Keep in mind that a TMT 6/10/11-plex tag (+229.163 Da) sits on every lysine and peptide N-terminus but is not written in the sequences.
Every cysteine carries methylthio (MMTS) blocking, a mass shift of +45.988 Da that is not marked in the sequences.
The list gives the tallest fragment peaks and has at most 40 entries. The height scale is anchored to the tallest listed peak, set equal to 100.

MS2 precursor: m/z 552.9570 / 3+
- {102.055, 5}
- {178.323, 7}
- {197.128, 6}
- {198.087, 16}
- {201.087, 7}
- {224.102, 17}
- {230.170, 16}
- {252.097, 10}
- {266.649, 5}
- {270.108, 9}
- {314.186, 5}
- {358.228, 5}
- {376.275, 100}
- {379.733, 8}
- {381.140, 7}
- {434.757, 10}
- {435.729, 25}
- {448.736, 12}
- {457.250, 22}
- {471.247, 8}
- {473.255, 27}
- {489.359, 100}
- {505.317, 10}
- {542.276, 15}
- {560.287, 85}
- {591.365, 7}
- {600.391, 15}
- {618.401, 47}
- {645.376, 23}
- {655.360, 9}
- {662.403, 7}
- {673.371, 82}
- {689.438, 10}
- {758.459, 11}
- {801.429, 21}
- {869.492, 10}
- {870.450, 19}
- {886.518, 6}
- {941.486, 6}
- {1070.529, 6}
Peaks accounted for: Imm-E (102.055); int(AE) (201.087); cleaved tag (230.170); b1 (358.228); y1 (376.275); y5-H3PO4(2+) (379.733); b2 (473.255); y2 (489.359); b3-H2O (542.276); b3 (560.287); y3-H2O (600.391); y3 (618.401); a4 (645.376); b4-H2O (655.360); b4 (673.371); y4 (689.438); y5-H3PO4 (758.459); b5 (801.429); b6-H3PO4 (870.450); y6-H3PO4 (886.518); b7-H3PO4 (941.486); b8-H3PO4 (1070.529)
Candidates, best first:
#1 QDSIQS[Phospho]AELK (almost certain)
Modified residues: phosphorylation on S6
Formula: C62[13C]8H120N15[15N]2O26P
Explained intensity: 76%
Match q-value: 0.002
Residues the ladder does not order: none

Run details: Source species: Mus musculus. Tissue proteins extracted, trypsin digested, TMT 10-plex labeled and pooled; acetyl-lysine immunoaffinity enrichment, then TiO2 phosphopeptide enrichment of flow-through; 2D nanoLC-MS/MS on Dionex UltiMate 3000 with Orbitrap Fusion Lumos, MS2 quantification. Recorded for this sample: strain: C57BL/6J; material: quadriceps muscle; extract: TiO2 phosphopeptide enrichment (acetyl-lysine flow-through); sex: female; mixed groups: young, aged, aged + Corylin, pooled reference. Digestion enzyme: trypsin. The peptides were measured on Orbitrap Fusion Lumos.